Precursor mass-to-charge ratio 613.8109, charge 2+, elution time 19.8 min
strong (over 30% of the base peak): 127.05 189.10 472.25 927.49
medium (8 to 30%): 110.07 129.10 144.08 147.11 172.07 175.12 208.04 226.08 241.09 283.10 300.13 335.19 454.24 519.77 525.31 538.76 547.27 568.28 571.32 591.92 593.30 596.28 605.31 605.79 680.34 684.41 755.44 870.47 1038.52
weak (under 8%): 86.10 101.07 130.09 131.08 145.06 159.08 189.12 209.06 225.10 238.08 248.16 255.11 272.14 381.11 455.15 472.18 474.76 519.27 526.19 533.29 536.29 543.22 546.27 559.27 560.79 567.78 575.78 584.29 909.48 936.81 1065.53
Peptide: (cam)-NQGDALVHSTK 80%
Precursor neutral mass: 1225.607 Da
Ion assignments:
imm. L/I	86.10
imm. Q	101.07
imm. H	110.07
y1-H2O	129.10
y1-NH3	130.09
a1	144.08
y1	147.11
b1	172.07
int HS	225.10
y2	248.16
a2	272.14
b2-NH3	283.10
b2	300.13
y3	335.19
y4-H2O	454.24
b4-NH3	455.15
b4	472.18
y4	472.25
y10-H2O++	519.27
y10-NH3++	519.77
b5-NH3	526.19
b5	543.22
y5	571.32
y6	684.41
y7	755.44
y8	870.47
y9-H2O	909.48
y9	927.49
y10-NH3	1038.52

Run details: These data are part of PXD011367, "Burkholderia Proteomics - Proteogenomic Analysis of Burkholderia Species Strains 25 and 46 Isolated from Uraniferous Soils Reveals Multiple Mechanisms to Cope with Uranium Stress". The specimen is from Burkholderia sp. H5.7(2011). Protease for the digest: trypsin. Acquisition was done on Q Exactive.